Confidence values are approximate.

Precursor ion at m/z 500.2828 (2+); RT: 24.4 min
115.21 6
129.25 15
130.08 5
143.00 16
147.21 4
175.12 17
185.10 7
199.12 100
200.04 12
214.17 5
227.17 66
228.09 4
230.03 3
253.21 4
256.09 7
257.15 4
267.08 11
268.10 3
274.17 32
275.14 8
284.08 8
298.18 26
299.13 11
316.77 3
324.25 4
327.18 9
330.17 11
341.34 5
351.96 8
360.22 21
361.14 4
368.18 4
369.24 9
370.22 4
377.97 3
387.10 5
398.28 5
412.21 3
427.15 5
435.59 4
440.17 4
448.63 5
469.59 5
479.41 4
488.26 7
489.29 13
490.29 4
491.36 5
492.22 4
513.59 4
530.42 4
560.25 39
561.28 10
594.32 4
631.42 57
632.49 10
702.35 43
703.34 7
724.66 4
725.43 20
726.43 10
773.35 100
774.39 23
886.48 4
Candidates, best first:
  LLAAAAEGQR (99%)
Chemical formula: C42H74N14O14
Assigned peaks: 199.12 -> a2, 773.35 -> y8, 227.17 -> b2, 631.42 -> y6, 702.35 -> y7, 560.25 -> y5, 298.18 -> b3, 774.39 -> y8 M+1, 360.22 -> y3, 175.12 -> y1, 489.29 -> y4, 632.49 -> y6 M+1, 561.28 -> y5 M+1, 369.24 -> b4, 703.34 -> y7 M+1, 491.36 -> parent-H2O++, 341.34 -> a4, 361.14 -> y3 M+1, 490.29 -> y4 M+1, 886.48 -> y9

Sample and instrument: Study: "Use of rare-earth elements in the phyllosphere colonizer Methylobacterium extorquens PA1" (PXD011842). Species: Methylorubrum extorquens PA1. Peptides were produced with trypsin as the protease. Peptides were fragmented with HCD and the spectra were recorded on Orbitrap Fusion. Low-resolution MS/MS; allow 0.5 m/z on fragment masses.